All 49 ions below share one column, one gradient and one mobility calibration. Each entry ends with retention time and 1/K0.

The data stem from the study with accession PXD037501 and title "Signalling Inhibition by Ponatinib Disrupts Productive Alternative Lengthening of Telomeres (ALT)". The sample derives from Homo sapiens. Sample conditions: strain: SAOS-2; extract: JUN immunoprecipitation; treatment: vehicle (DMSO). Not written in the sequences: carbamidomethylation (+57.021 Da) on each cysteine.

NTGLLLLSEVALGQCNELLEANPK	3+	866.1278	85.1	1.041
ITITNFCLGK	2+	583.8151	55.6	0.846
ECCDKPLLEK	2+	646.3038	14.6	0.927
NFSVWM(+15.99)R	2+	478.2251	35.7	0.779
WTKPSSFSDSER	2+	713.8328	20.6	0.940
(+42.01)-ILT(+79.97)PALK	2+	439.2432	16.5	0.756
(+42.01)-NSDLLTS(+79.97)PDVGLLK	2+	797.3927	81.3	1.012
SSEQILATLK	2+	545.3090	39.4	0.832
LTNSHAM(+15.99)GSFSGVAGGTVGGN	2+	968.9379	30.1	1.071
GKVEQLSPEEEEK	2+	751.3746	15.0	0.940
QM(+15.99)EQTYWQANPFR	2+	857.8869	52.4	0.994
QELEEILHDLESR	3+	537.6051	75.5	0.790
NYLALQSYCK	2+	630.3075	38.5	0.924
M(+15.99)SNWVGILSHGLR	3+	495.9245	61.5	0.780
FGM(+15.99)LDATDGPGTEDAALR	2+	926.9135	47.3	1.026
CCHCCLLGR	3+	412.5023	14.4	0.720
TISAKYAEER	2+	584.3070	13.1	0.885
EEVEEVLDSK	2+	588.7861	32.1	0.848
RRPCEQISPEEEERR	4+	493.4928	12.2	0.759
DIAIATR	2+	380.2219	22.3	0.710
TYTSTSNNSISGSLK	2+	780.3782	24.1	0.966
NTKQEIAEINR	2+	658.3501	14.6	0.902
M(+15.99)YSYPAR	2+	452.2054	14.3	0.780
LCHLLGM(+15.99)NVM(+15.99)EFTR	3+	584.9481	43.4	0.795
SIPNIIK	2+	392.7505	26.1	0.741
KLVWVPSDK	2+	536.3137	28.9	0.855
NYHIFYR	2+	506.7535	24.4	0.810
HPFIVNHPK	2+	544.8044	11.9	0.837
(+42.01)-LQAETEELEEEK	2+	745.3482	41.1	0.955
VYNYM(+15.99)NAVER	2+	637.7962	24.0	0.877
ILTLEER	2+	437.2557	27.6	0.776
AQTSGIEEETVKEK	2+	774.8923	14.7	1.004
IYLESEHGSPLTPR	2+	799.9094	33.7	1.018
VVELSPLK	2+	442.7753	34.6	0.753
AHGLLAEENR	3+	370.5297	13.4	0.685
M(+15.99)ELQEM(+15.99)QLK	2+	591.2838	18.9	0.855
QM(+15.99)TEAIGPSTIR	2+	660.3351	26.3	0.890
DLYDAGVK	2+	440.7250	26.2	0.753
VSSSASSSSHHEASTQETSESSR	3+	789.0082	7.6	0.890
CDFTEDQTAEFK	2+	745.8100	34.7	0.940
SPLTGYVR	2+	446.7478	26.3	0.766
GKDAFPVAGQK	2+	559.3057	14.2	0.824
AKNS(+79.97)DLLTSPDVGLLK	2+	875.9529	63.7	1.064
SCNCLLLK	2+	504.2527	27.0	0.840
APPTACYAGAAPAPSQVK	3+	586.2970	30.0	0.879
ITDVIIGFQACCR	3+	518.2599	60.0	0.802
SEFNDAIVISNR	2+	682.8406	44.1	0.913
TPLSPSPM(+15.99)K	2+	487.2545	14.2	0.784
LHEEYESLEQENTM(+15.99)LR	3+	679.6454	34.7	0.815